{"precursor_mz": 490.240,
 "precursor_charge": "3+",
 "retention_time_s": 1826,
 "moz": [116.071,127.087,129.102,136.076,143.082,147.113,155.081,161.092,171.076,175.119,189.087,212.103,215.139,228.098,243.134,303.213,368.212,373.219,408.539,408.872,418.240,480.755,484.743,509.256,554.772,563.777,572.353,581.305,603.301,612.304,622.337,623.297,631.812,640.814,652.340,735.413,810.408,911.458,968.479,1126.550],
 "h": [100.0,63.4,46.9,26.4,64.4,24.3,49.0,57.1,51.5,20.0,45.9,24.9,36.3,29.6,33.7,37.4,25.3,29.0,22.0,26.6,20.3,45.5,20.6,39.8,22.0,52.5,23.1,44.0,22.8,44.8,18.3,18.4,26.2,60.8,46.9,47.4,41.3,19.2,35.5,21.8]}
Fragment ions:
mz,ion
127.087,int(GP-CO)
129.102,y1-H2O
136.076,immonium Y
147.113,y1
155.081,int(GP)
161.092,a2
171.076,b2-H2O
189.087,b2
212.103,int(GPG)
228.098,b3-H2O
303.213,y2
408.539,y12+++
408.872,y12+++ M+1
418.240,y3
484.743,y9++
554.772,y11-H2O++
563.777,y11++
581.305,y4
603.301,y12-H2O++
612.304,y12++
631.812,y13-H2O++
640.814,y13++
652.340,y5
810.408,y7
911.458,y8
968.479,y9
1126.550,y11
Sequences that fit:
- STGPGTGTGTAYDRK [0.99]
Elemental formula: C60H97N19O24
Calculated mass: 1467.6954 Da
Share of listed intensity explained: 66%
Backbone bonds with an ion: 11 of 14
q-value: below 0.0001
Source protein: Claudin-3 (Cldn3, Q9Z0G9)
Position in protein: 202-216
Taxon: Mus musculus
Residues the ladder does not order: S1-T2, G5-T6, G9-T10

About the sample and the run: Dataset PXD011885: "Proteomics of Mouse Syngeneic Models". Organism of origin: Mus musculus. Conditions of this sample: strain: 4T1; tumor type: breast cancer; extract: membrane-enriched fraction. The digesting enzyme was trypsin. MS/MS on Q Exactive, fragmentation by HCD.